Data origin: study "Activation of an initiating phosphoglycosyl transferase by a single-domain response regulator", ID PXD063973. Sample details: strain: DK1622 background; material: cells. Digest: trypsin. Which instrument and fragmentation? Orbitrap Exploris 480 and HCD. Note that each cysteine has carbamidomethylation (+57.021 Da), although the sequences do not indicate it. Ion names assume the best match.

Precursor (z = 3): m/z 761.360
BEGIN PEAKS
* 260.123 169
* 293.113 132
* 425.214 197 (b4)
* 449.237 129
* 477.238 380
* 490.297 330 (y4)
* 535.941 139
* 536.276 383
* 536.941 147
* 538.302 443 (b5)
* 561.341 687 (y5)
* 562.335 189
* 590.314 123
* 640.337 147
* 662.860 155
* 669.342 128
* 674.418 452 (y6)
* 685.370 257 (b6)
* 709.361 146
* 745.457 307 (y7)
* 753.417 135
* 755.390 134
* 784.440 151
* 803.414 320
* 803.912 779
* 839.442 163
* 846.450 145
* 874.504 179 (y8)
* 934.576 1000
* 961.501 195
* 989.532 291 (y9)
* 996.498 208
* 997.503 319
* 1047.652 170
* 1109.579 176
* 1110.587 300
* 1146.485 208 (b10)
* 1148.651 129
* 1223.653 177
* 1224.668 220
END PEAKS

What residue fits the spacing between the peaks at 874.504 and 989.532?
Between the peaks lies a gap of 115.028, matching aspartate (D), for which the residue mass is 115.027.

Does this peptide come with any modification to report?
No, nothing to report.

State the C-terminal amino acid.
Arginine (R)

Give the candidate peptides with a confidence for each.
1. NPNVIFADCDFDEALATTLR [confident, 99%]

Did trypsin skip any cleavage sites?
Missed sites: 0.